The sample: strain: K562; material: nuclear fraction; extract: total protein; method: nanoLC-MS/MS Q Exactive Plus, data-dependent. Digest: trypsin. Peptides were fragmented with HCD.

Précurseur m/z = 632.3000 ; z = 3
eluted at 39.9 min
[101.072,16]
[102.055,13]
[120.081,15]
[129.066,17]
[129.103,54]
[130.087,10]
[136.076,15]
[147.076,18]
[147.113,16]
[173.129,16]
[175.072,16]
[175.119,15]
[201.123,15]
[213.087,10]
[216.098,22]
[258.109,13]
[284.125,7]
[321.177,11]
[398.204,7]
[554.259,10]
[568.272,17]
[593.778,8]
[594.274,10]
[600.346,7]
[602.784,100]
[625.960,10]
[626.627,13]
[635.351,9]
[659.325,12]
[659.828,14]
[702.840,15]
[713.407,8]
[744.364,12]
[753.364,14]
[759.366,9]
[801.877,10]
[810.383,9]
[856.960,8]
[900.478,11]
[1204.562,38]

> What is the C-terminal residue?
Lysine, written K.

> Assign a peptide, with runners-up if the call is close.
SSTNTSLPDDNGAWKSSK
Conf.: confident

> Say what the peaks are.
101.07 -> internal GA-CO | 129.07 -> internal GA | 129.10 -> y1-H2O | 130.09 -> y1-NH3 | 147.08 -> a2 | 147.11 -> y1 | 173.13 -> internal SL-CO | 175.07 -> b2 | 201.12 -> internal SL | 213.09 -> internal PD | 216.10 -> internal TN | 258.11 -> b3-H2O | 321.18 -> y3 | 554.26 -> y10^2+ | 593.78 -> y11-H2O^2+ | 594.27 -> y11-NH3^2+ | 602.78 -> y11^2+ | 626.63 -> p-NH3^3+ | 635.35 -> y5 | 659.33 -> y12^2+ | 659.83 -> y12^2+ 13C | 702.84 -> y13^2+ | 744.36 -> y14-H2O^2+ | 753.36 -> y14^2+ | 801.88 -> y15-NH3^2+ | 810.38 -> y15^2+ | 1204.56 -> y11

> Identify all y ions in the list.
y1, y3, y5, y10, y11, y12, y13, y14 and y15.

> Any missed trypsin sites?
Cleavage was missed after K15, for a total of 1.